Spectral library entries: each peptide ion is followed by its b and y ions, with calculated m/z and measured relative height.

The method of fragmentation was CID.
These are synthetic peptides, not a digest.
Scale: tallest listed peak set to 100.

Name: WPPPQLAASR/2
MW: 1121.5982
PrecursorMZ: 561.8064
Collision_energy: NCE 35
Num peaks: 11
284.139 13 b2
371.714 6 y7^2
381.192 4 b3
404.225 2 y4
420.240 99 y8^2
468.767 47 y9^2
517.309 3 y5
645.368 1 y6
742.421 9 y7
839.473 100 y8
936.526 3 y9

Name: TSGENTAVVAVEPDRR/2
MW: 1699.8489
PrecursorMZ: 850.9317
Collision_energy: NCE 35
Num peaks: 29
331.220 100 y2
375.151 2 b4
471.262 9 y8^2
489.194 4 b5
520.796 2 y9^2
543.300 49 y4
556.315 16 y10^2
590.242 7 b6
606.838 18 y11^2
661.279 7 b7
663.860 100 y12^2
672.342 11 y5
728.381 9 y13^2
756.892 36 y14^2
760.347 18 b8
763.876 4 b15^2
771.411 7 y6
800.408 16 y15^2
842.448 69 y7
859.416 13 b9
930.453 18 b10
941.516 18 y8
1029.521 22 b11
1040.585 11 y9
1111.622 7 y10
1158.564 24 b12
1326.712 4 y12
1370.643 24 b14
1526.745 27 b15

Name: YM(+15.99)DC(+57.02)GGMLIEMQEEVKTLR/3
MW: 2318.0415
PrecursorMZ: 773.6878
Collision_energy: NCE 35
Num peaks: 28
311.106 3 b2
389.251 2 y3
426.133 2 b3
517.346 2 y4
567.303 3 y9^2
586.164 3 b4
616.414 2 y5
631.824 5 y10^2
643.185 4 b5
688.366 7 y11^2
700.207 3 b6
745.457 41 y6
810.428 5 y13^2
831.247 2 b7
838.939 8 y14^2
867.450 19 y15^2
874.499 3 y7
944.331 3 b8
947.465 21 y16^2
965.906 2 b16^2
1002.558 3 y8
1004.979 100 y17^2
1016.430 2 b17^2
1057.415 1 b9
1072.972 2 b18^2
1078.496 6 y18^2
1133.598 2 y9
1262.641 2 y10